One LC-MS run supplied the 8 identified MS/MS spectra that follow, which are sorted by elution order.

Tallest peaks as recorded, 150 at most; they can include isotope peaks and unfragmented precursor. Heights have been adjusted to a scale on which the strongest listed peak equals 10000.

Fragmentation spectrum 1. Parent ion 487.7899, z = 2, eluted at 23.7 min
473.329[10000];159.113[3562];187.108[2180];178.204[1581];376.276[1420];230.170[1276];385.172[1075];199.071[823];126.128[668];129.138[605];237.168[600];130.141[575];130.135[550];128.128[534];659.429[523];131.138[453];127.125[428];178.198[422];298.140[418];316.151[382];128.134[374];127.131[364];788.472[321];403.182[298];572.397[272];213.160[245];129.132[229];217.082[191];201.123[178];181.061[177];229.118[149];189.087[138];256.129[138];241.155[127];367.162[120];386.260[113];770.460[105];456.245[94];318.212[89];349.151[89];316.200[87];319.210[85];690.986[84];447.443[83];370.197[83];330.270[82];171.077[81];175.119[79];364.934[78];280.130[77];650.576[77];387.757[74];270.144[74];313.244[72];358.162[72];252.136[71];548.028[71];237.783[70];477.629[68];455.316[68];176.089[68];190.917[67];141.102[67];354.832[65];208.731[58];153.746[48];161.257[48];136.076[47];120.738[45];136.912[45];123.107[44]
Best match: SVESVPK(tmt) (high)
Fragment matches: 376.276 (y1) | 473.329 (y2) | 572.397 (y3) | 659.429 (y4) | 788.472 (y5) | 187.108 (b2) | 316.151 (b3) | 403.182 (b4) | 455.316 (y2-H2O) | 770.460 (y5-H2O) | 298.140 (b3-H2O) | 385.172 (b4-H2O) | 159.113 (a2) | 189.087 (internal ES-CO) | 199.071 (internal ES-H2O) | 201.123 (internal VE-CO) | 217.082 (internal ES) | 229.118 (internal VE) | 230.170 (cleaved tag) | 126.128 (tag reporter) | 127.125 (tag reporter) | 127.131 (tag reporter) | 128.128 (tag reporter) | 128.134 (tag reporter) | 129.132 (tag reporter) | 129.138 (tag reporter) | 130.135 (tag reporter) | 130.141 (tag reporter) | 131.138 (tag reporter)

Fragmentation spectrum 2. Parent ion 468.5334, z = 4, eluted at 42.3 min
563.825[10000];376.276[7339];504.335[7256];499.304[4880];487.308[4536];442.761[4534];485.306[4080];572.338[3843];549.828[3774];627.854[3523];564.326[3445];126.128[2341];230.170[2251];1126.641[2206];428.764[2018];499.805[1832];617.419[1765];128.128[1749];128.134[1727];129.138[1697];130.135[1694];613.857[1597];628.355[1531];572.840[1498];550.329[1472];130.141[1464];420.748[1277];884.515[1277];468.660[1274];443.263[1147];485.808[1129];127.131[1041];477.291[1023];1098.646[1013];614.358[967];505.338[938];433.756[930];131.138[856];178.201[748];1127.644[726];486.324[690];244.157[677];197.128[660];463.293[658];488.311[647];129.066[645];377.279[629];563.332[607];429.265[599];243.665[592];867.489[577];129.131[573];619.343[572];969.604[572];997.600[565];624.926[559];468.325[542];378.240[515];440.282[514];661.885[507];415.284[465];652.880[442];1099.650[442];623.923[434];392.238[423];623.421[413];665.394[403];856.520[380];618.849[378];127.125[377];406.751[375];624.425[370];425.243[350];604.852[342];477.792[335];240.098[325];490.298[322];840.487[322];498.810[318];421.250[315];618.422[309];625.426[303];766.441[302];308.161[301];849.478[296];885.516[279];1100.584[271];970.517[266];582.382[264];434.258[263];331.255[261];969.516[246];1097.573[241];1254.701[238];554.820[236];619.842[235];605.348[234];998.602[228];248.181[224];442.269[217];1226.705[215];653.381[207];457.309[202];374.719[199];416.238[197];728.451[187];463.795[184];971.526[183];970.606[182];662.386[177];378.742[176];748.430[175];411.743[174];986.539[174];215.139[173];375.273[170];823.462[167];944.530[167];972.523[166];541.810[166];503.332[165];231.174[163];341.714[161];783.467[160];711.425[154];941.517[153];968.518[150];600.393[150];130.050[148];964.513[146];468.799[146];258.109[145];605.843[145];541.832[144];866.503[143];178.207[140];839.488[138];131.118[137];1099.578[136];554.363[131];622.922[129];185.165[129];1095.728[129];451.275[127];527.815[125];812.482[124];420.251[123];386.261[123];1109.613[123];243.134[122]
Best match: (tmt)-ARPQTTLEQLQK(tmt) (high)
Fragment matches: 376.276 (y1) | 504.335 (y2) | 617.419 (y3) | 457.309 (b2) | 554.363 (b3) | 341.714 (b4^2) | 783.467 (b5) | 392.238 (b5^2) | 884.515 (b6) | 442.761 (b6^2) | 997.600 (b7) | 499.304 (b7^2) | 1126.641 (b8) | 563.825 (b8^2) | 1254.701 (b9) | 627.854 (b9^2) | 748.430 (b11^2) | 486.324 (y2-H2O) | 487.308 (y2-NH3) | 244.157 (y2-NH3^2) | 600.393 (y3-NH3) | 728.451 (y4-NH3) | 440.282 (b2-NH3) | 665.394 (b4-NH3) | 766.441 (b5-NH3) | 866.503 (b6-H2O) | 867.489 (b6-NH3) | 433.756 (b6-H2O^2) | 490.298 (b7-H2O^2) | 1109.613 (b8-NH3) | 554.820 (b8-H2O^2) | 618.849 (b9-H2O^2) | 619.343 (b9-NH3^2) | 856.520 (a6) | 969.604 (a7) | 1098.646 (a8) | 1226.705 (a9) | 197.128 (internal TL-H2O) | 215.139 (internal TL) | 240.098 (internal EQ-H2O) | 243.134 (internal LE) | 258.109 (internal EQ) | 230.170 (cleaved tag) | 126.128 (tag reporter) | 127.125 (tag reporter) | 127.131 (tag reporter) | 128.128 (tag reporter) | 128.134 (tag reporter) | 129.131 (tag reporter) | 129.138 (tag reporter) | 130.135 (tag reporter) | 130.141 (tag reporter) | 131.138 (tag reporter) | 231.174 (cleaved tag+i) | 377.279 (y1+i) | 434.258 (b6-H2O^2+i) | 443.263 (b6^2+i) | 488.311 (y2-NH3+i) | 499.805 (b7^2+i) | 505.338 (y2+i) | 564.326 (b8^2+i) | 618.422 (y3+i) | 619.842 (b9-NH3^2+i) | 628.355 (b9^2+i) | 885.516 (b6+i) | 970.606 (a7+i) | 998.602 (b7+i) | 1099.650 (a8+i) | 1127.644 (b8+i)

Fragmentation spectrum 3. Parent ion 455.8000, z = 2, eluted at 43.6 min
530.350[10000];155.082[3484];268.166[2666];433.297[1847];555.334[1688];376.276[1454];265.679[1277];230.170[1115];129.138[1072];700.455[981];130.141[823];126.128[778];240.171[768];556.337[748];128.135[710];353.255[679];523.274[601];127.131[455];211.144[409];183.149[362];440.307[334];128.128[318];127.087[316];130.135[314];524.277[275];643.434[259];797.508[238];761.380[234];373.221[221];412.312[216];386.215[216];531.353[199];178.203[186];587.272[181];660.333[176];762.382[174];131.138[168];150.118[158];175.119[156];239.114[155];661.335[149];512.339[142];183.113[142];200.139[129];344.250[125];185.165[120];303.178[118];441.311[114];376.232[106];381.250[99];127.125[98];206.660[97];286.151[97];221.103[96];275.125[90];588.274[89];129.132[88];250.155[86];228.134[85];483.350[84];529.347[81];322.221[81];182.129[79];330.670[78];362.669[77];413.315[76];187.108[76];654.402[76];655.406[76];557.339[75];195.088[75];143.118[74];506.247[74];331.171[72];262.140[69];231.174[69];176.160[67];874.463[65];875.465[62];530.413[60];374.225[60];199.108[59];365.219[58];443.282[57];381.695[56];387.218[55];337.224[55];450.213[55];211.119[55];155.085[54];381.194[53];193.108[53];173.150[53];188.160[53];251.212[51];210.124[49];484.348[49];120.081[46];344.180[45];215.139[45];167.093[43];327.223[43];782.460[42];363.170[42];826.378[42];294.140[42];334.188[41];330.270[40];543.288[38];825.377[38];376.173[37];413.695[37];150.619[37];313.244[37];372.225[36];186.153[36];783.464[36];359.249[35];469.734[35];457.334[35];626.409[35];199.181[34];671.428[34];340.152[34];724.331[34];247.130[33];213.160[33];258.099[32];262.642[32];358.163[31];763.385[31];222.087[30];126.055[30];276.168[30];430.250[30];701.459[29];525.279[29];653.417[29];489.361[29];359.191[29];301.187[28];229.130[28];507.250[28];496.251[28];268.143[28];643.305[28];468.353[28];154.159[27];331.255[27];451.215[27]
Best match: IPGLPGK(tmt) (fairly high)
Fragment matches: 376.276 (y1) | 433.297 (y2) | 530.350 (y3) | 643.434 (y4) | 322.221 (y4^2) | 700.455 (y5) | 797.508 (y6) | 211.144 (b2) | 268.166 (b3) | 381.250 (b4) | 359.249 (y1-NH3) | 512.339 (y3-H2O) | 626.409 (y4-NH3) | 250.155 (b3-H2O) | 183.149 (a2) | 240.171 (a3) | 353.255 (a4) | 127.087 (internal PG-CO) | 155.082 (internal PG) | 365.219 (internal PGLP) | 230.170 (cleaved tag) | 126.128 (tag reporter) | 127.125 (tag reporter) | 127.131 (tag reporter) | 128.128 (tag reporter) | 128.135 (tag reporter) | 129.132 (tag reporter) | 129.138 (tag reporter) | 130.135 (tag reporter) | 130.141 (tag reporter) | 131.138 (tag reporter) | 231.174 (cleaved tag+i) | 531.353 (y3+i) | 701.459 (y5+i)

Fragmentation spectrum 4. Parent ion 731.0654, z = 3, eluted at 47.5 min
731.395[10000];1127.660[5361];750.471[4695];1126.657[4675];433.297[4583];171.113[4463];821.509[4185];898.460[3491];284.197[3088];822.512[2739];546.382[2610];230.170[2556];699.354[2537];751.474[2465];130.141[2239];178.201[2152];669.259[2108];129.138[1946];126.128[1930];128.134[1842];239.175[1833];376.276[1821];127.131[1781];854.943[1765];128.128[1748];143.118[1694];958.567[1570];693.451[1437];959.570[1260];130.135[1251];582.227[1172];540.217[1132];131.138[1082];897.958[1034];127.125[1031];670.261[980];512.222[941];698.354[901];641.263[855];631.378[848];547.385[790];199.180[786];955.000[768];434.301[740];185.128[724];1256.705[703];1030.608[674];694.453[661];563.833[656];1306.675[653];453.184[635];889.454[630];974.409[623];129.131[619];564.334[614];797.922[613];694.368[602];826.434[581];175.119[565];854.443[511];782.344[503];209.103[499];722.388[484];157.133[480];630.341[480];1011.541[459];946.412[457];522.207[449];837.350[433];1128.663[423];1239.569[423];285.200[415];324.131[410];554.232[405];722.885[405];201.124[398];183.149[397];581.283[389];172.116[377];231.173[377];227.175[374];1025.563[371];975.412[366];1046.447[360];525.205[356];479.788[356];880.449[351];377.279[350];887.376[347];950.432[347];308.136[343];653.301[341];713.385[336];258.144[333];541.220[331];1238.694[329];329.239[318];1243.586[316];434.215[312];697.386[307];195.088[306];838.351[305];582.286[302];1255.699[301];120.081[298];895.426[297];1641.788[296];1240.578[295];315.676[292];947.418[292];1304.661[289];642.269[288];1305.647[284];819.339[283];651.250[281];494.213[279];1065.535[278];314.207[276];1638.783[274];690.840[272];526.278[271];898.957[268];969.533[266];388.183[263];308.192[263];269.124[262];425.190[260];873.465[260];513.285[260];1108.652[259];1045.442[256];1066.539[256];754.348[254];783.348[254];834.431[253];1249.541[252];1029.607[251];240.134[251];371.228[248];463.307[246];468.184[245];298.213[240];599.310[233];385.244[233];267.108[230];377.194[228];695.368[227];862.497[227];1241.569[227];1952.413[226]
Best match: VALLSGGGSGHEPAHAGFIGK(tmt) (high)
Fragment matches: 376.276 (y1) | 433.297 (y2) | 546.382 (y3) | 693.451 (y4) | 750.471 (y5) | 821.509 (y6) | 958.567 (y7) | 479.788 (y7^2) | 1029.607 (y8) | 1126.657 (y9) | 563.833 (y9^2) | 1255.699 (y10) | 854.443 (y16^2) | 897.958 (y17^2) | 171.113 (b2) | 284.197 (b3) | 1065.535 (b12) | 143.118 (a2) | 157.133 (internal AL-CO) | 185.128 (internal AL) | 195.088 (internal GH) | 199.180 (internal LL-CO) | 201.124 (internal LS) | 209.103 (internal AH) | 227.175 (internal LL) | 240.134 (internal LSG-H2O) | 258.144 (internal LSG) | 267.108 (internal HE) | 298.213 (internal ALL) | 314.207 (internal LLS) | 324.131 (internal GHE) | 371.228 (internal LLSG) | 377.194 (internal PAHA) | 385.244 (internal ALLS) | 434.215 (internal PAHAG) | 581.283 (internal PAHAGF) | 120.081 (immonium F) | 230.170 (cleaved tag) | 126.128 (tag reporter) | 127.125 (tag reporter) | 127.131 (tag reporter) | 128.128 (tag reporter) | 128.134 (tag reporter) | 129.131 (tag reporter) | 129.138 (tag reporter) | 130.135 (tag reporter) | 130.141 (tag reporter) | 131.138 (tag reporter) | 172.116 (b2+i) | 231.173 (cleaved tag+i) | 285.200 (b3+i) | 377.279 (y1+i) | 434.301 (y2+i) | 547.385 (y3+i) | 564.334 (y9^2+i) | 582.286 (internal PAHAGF+i) | 694.453 (y4+i) | 751.474 (y5+i) | 822.512 (y6+i) | 959.570 (y7+i) | 1066.539 (b12+i) | 1127.660 (y9+i) | 1128.663 (y9+2i)

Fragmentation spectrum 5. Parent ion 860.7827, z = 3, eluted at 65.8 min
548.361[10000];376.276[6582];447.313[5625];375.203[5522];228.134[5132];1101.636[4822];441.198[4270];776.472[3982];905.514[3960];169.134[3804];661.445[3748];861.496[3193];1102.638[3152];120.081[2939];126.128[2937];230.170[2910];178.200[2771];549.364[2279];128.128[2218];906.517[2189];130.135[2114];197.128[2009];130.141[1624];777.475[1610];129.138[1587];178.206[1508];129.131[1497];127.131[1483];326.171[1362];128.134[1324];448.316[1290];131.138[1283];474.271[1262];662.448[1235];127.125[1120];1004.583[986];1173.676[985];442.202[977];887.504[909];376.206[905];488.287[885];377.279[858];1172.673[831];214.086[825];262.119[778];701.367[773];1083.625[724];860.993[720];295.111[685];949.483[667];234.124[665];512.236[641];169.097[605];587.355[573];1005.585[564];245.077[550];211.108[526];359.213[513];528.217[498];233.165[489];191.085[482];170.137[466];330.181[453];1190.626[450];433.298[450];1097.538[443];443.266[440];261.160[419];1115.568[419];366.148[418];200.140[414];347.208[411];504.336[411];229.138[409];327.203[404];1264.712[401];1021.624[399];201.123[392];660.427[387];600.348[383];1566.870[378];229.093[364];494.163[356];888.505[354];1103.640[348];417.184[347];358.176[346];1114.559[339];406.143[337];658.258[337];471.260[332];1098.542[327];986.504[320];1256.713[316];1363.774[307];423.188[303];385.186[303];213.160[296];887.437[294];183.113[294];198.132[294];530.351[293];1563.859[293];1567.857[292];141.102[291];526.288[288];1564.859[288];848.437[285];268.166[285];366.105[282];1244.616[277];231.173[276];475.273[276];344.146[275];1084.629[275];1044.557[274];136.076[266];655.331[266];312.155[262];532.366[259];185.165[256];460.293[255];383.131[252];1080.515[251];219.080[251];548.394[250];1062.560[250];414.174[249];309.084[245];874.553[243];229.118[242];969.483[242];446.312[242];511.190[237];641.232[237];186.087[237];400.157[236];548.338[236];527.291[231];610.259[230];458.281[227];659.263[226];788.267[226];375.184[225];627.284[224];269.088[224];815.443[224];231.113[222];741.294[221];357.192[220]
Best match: INFLVNNGGGQFM(ox)APVEDITAK(tmt) (high)
Fragment matches: 376.276 (y1) | 447.313 (y2) | 548.361 (y3) | 661.445 (y4) | 776.472 (y5) | 905.514 (y6) | 1004.583 (y7) | 1101.636 (y8) | 1172.673 (y9) | 228.134 (b2) | 375.203 (b3) | 488.287 (b4) | 587.355 (b5) | 815.443 (b7) | 986.504 (b10) | 1114.559 (b11) | 530.351 (y3-H2O) | 887.504 (y6-H2O) | 1083.625 (y8-H2O) | 211.108 (b2-NH3) | 357.192 (b3-H2O) | 358.176 (b3-NH3) | 471.260 (b4-NH3) | 969.483 (b10-NH3) | 1097.538 (b11-NH3) | 1244.616 (b12-NH3) | 200.140 (a2) | 347.208 (a3) | 460.293 (a4) | 141.102 (internal AP-CO) | 169.097 (internal AP) | 169.134 (internal PV-CO) | 185.165 (internal LV-CO) | 186.087 (internal GQ) | 191.085 (internal M(ox)A-CO) | 197.128 (internal PV) | 201.123 (internal VE-CO) | 213.160 (internal LV) | 219.080 (internal M(ox)A) | 229.093 (internal NN) | 229.118 (internal VE) | 233.165 (internal FL-CO) | 234.124 (internal NF-CO) | 245.077 (internal ED) | 261.160 (internal FL) | 262.119 (internal NF) | 268.166 (internal APV) | 295.111 (internal FM(ox)) | 326.171 (internal PVE) | 327.203 (internal LVN) | 344.146 (internal VED) | 366.148 (internal FM(ox)A) | 385.186 (internal VNNG) | 441.198 (internal PVED) | 474.271 (internal NFLV) | 655.331 (internal PVEDIT) | 120.081 (immonium F) | 230.170 (cleaved tag) | 126.128 (tag reporter) | 127.125 (tag reporter) | 127.131 (tag reporter) | 128.128 (tag reporter) | 128.134 (tag reporter) | 129.131 (tag reporter) | 129.138 (tag reporter) | 130.135 (tag reporter) | 130.141 (tag reporter) | 131.138 (tag reporter) | 170.137 (internal PV-CO+i) | 198.132 (internal PV+i) | 229.138 (b2+i) | 231.173 (cleaved tag+i) | 376.206 (b3+i) | 377.279 (y1+i) | 442.202 (internal PVED+i) | 448.316 (y2+i) | 475.273 (internal NFLV+i) | 549.364 (y3+i) | 662.448 (y4+i) | 777.475 (y5+i) | 888.505 (y6-H2O+i) | 906.517 (y6+i) | 1005.585 (y7+i) | 1084.629 (y8-H2O+i) | 1098.542 (b11-NH3+i) | 1102.638 (y8+i) | 1103.640 (y8+2i) | 1115.568 (b11+i) | 1173.676 (y9+i)

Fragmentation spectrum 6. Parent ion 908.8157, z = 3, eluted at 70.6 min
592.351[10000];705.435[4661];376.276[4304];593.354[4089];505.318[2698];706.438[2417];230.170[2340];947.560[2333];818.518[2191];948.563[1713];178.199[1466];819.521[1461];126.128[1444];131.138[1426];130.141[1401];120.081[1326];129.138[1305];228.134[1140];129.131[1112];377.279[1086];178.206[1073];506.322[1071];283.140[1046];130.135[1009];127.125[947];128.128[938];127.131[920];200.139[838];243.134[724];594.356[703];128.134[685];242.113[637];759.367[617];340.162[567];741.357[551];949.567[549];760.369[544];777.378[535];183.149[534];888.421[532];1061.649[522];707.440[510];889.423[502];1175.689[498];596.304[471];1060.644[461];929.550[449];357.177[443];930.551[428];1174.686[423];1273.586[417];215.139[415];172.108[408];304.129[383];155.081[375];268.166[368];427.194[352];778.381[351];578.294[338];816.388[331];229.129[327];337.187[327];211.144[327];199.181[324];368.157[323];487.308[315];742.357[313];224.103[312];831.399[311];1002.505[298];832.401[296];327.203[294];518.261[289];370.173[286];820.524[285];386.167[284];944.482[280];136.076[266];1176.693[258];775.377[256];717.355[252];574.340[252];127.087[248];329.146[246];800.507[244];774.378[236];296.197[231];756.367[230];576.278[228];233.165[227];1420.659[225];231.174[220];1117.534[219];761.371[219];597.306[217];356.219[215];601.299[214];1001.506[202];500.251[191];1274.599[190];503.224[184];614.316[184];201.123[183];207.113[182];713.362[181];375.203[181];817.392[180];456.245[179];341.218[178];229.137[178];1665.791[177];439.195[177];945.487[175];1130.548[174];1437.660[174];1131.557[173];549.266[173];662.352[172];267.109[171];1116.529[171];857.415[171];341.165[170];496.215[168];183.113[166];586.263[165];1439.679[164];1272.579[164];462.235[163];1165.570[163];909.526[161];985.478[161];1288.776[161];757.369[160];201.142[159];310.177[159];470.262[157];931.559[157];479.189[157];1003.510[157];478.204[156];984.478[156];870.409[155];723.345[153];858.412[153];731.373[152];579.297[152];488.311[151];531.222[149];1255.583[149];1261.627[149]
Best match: GTTSGPLYGPGQSSFLNIELISEK(tmt) (high)
Fragment matches: 376.276 (y1) | 505.318 (y2) | 592.351 (y3) | 705.435 (y4) | 818.518 (y5) | 947.560 (y6) | 1060.644 (y7) | 1174.686 (y8) | 614.316 (b7) | 777.378 (b8) | 1116.529 (b12) | 1437.660 (b15) | 487.308 (y2-H2O) | 574.340 (y3-H2O) | 800.507 (y5-H2O) | 929.550 (y6-H2O) | 242.113 (b3-H2O) | 329.146 (b4-H2O) | 386.167 (b5-H2O) | 596.304 (b7-H2O) | 759.367 (b8-H2O) | 816.388 (b9-H2O) | 1272.579 (b14-H2O) | 127.087 (internal GP-CO) | 155.081 (internal GP) | 183.113 (internal IS-H2O) | 183.149 (internal PL-CO) | 200.139 (internal LN-CO) | 201.123 (internal IS) | 211.144 (internal PL) | 215.139 (internal IE-CO) | 228.134 (internal LN) | 243.134 (internal IE) | 268.166 (internal GPL) | 283.140 (internal PGQ) | 340.162 (internal GPGQ) | 341.218 (internal LNI) | 356.219 (internal IEL) | 357.177 (internal NIE) | 370.173 (internal PGQS) | 375.203 (internal FLN) | 462.235 (internal SFLN) | 470.262 (internal LNIE) | 120.081 (immonium F) | 136.076 (immonium Y) | 230.170 (cleaved tag) | 126.128 (tag reporter) | 127.125 (tag reporter) | 127.131 (tag reporter) | 128.128 (tag reporter) | 128.134 (tag reporter) | 129.131 (tag reporter) | 129.138 (tag reporter) | 130.135 (tag reporter) | 130.141 (tag reporter) | 131.138 (tag reporter) | 201.142 (internal LN-CO+i) | 229.137 (internal LN+i) | 231.174 (cleaved tag+i) | 341.165 (internal GPGQ+i) | 377.279 (y1+i) | 488.311 (y2-H2O+i) | 506.322 (y2+i) | 593.354 (y3+i) | 594.356 (y3+2i) | 597.306 (b7-H2O+i) | 706.438 (y4+i) | 707.440 (y4+2i) | 760.369 (b8-H2O+i) | 761.371 (b8-H2O+2i) | 778.381 (b8+i) | 817.392 (b9-H2O+i) | 819.521 (y5+i) | 820.524 (y5+2i) | 930.551 (y6-H2O+i) | 931.559 (y6-H2O+2i) | 948.563 (y6+i) | 949.567 (y6+2i) | 1061.649 (y7+i) | 1117.534 (b12+i) | 1175.689 (y8+i) | 1176.693 (y8+2i)

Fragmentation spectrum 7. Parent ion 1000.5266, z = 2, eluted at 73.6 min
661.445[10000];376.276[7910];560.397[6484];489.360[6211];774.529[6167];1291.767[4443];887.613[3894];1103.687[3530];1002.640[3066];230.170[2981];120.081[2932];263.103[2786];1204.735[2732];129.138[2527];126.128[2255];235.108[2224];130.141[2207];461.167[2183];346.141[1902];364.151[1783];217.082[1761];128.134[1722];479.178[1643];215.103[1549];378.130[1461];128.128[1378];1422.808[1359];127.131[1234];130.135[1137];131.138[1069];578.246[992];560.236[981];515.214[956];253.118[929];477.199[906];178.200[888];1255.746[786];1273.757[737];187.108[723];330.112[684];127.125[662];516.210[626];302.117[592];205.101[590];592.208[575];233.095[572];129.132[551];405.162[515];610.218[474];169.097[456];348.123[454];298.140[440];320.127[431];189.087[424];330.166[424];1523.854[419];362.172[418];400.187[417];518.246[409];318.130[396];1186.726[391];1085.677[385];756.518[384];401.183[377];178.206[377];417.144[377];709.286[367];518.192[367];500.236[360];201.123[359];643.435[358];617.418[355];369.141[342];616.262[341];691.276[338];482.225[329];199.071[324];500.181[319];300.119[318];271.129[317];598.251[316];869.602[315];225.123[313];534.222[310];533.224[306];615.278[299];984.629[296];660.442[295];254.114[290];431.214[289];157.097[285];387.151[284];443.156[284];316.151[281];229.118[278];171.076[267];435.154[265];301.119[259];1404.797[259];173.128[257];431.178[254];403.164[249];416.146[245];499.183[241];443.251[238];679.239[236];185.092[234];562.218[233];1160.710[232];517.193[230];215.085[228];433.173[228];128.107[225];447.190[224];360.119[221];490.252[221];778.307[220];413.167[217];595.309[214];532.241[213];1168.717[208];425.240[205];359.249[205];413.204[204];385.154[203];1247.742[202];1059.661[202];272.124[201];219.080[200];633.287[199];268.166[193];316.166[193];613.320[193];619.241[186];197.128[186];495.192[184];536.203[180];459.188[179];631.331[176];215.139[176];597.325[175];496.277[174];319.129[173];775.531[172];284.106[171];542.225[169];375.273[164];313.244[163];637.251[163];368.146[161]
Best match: VDFDTMSTTDLLTALK(tmt) (high)
Fragment matches: 376.276 (y1) | 489.360 (y2) | 560.397 (y3) | 661.445 (y4) | 774.529 (y5) | 887.613 (y6) | 1002.640 (y7) | 1103.687 (y8) | 1204.735 (y9) | 1291.767 (y10) | 1422.808 (y11) | 1523.854 (y12) | 215.103 (b2) | 362.172 (b3) | 477.199 (b4) | 578.246 (b5) | 709.286 (b6) | 359.249 (y1-NH3) | 643.435 (y4-H2O) | 756.518 (y5-H2O) | 869.602 (y6-H2O) | 984.629 (y7-H2O) | 1085.677 (y8-H2O) | 1186.726 (y9-H2O) | 1273.757 (y10-H2O) | 1404.797 (y11-H2O) | 459.188 (b4-H2O) | 560.236 (b5-H2O) | 691.276 (b6-H2O) | 778.307 (b7-H2O) | 187.108 (a2) | 171.076 (internal ST-H2O) | 189.087 (internal ST) | 197.128 (internal LT-H2O) | 199.071 (internal DT-H2O) | 201.123 (internal DL-CO) | 205.101 (internal TM-CO) | 215.085 (internal TM-H2O) | 215.139 (internal LT) | 217.082 (internal DT) | 219.080 (internal MS) | 229.118 (internal DL) | 233.095 (internal TM) | 235.108 (internal DF-CO) | 263.103 (internal DF) | 300.119 (internal TTD-H2O) | 302.117 (internal TMS-H2O) | 318.130 (internal TTD) | 320.127 (internal TMS) | 330.112 (internal DTM-H2O) | 330.166 (internal TDL) | 346.141 (internal FDT-H2O) | 348.123 (internal DTM) | 364.151 (internal FDT) | 378.130 (internal DFD) | 405.162 (internal STTD) | 431.214 (internal TTDL) | 435.154 (internal DTMS) | 443.251 (internal TDLL) | 479.178 (internal DFDT) | 495.192 (internal FDTM) | 120.081 (immonium F) | 230.170 (cleaved tag) | 126.128 (tag reporter) | 127.125 (tag reporter) | 127.131 (tag reporter) | 128.128 (tag reporter) | 128.134 (tag reporter) | 129.132 (tag reporter) | 129.138 (tag reporter) | 130.135 (tag reporter) | 130.141 (tag reporter) | 131.138 (tag reporter) | 775.531 (y5+i)

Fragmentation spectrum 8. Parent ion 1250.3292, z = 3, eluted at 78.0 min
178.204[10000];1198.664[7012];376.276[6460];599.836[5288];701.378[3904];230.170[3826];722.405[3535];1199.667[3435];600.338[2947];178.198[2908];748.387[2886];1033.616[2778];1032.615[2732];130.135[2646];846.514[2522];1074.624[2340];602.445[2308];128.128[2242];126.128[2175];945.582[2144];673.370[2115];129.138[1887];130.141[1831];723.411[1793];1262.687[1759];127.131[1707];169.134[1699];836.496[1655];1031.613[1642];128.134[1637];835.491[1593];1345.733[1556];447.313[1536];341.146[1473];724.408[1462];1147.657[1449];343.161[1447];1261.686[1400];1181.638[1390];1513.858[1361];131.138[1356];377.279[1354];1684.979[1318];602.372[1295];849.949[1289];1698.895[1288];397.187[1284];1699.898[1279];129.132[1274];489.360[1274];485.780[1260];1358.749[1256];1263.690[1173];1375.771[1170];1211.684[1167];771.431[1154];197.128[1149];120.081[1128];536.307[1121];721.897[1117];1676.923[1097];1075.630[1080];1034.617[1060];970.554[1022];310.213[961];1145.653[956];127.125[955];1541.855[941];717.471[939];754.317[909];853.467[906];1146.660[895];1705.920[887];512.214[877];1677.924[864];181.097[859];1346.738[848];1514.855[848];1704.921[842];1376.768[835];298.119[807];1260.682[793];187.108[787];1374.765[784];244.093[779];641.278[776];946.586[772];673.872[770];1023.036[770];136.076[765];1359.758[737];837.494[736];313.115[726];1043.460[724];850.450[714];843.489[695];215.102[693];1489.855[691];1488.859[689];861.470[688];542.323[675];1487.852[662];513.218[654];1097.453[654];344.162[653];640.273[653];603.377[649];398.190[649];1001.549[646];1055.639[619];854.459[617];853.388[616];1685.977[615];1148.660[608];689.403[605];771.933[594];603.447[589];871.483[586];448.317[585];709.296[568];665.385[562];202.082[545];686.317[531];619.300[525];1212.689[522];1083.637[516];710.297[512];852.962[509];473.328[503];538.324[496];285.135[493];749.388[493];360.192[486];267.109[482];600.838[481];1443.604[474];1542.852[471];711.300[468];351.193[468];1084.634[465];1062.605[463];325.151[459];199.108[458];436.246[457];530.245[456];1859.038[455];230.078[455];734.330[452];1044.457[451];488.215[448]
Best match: (tmt)-RAEDGIVLDFPVYPTFPQDFHEVEDLIK(tmt) isolated at M+1 (high)
Fragment matches: 376.276 (y1) | 489.360 (y2) | 602.445 (y3) | 717.471 (y4) | 846.514 (y5) | 945.582 (y6) | 1074.624 (y7) | 1211.684 (y8) | 1358.749 (y9) | 1698.895 (y12) | 849.949 (y12^2) | 701.378 (b4) | 351.193 (b4^2) | 871.483 (b6) | 436.246 (b6^2) | 970.554 (b7) | 485.780 (b7^2) | 1083.637 (b8) | 542.323 (b8^2) | 1198.664 (b9) | 599.836 (b9^2) | 1345.733 (b10) | 673.370 (b10^2) | 721.897 (b11^2) | 1541.855 (b12) | 771.431 (b12^2) | 1704.921 (b13) | 852.962 (b13^2) | 853.467 (b6-H2O) | 854.459 (b6-NH3) | 1181.638 (b9-NH3) | 843.489 (a6) | 1055.639 (a8) | 1513.858 (a12) | 1676.923 (a13) | 169.134 (internal PV-CO) | 181.097 (internal PT-H2O) | 197.128 (internal PV) | 199.108 (internal PT) | 244.093 (internal QD) | 267.109 (internal HE) | 285.135 (internal FH) | 341.146 (internal PQD) | 360.192 (internal PVY) | 488.215 (internal FPQD) | 686.317 (internal PTFPQD) | 754.317 (internal PQDFHE) | 120.081 (immonium F) | 136.076 (immonium Y) | 230.170 (cleaved tag) | 126.128 (tag reporter) | 127.125 (tag reporter) | 127.131 (tag reporter) | 128.128 (tag reporter) | 128.134 (tag reporter) | 129.132 (tag reporter) | 129.138 (tag reporter) | 130.135 (tag reporter) | 130.141 (tag reporter) | 131.138 (tag reporter) | 377.279 (y1+i) | 600.338 (b9^2+i) | 600.838 (b9^2+2i) | 603.447 (y3+i) | 673.872 (b10^2+i) | 722.405 (b11^2+i) | 771.933 (b12^2+i) | 850.450 (y12^2+i) | 946.586 (y6+i) | 1075.630 (y7+i) | 1084.634 (b8+i) | 1199.667 (b9+i) | 1212.689 (y8+i) | 1346.738 (b10+i) | 1359.758 (y9+i) | 1514.855 (a12+i) | 1542.852 (b12+i) | 1677.924 (a13+i) | 1699.898 (y12+i) | 1705.920 (b13+i)

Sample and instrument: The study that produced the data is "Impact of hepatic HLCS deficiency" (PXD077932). In terms of species, the sample is from Mus musculus. The sample: run type: fraction series; material: liver; genotype: Hlcs floxed; time: 24 h fasted; tmt mix: eGFP-injected control and iCre-injected Hlcs liver knockout; fraction: 4. Peptides were generated by digestion with trypsin. How were the spectra acquired? On Orbitrap Fusion Lumos, using HCD.